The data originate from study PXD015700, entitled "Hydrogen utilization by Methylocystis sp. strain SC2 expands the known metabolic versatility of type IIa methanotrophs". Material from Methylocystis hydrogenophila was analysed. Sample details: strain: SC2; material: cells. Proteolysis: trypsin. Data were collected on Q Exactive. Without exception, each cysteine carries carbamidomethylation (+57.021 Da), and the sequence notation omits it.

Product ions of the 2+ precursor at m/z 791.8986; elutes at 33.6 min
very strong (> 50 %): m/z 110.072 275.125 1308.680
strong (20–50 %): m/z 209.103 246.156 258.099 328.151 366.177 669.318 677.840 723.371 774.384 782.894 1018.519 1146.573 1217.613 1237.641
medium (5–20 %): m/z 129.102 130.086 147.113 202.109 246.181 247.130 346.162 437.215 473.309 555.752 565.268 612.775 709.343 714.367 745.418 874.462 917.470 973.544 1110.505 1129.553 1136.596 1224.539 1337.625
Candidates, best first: {"LDHAQTGDTIVADAR": 0.70, "LDHAQTGDTLVADAR": 0.20}
Mass alone cannot separate the I and L versions.
Assigned peaks (best match): imm. H (110.072) | y2 (246.156) | b3 (366.177) | b4 (437.215) | b5 (565.268) | b13^2 (669.318) | y13^2 (677.840) | y7 (745.418) | precursor-H2O^2 (782.894) | y9 (917.470) | y10 (1018.519) | y11-NH3 (1129.553) | y11 (1146.573) | y12 (1217.613) | b13 (1337.625)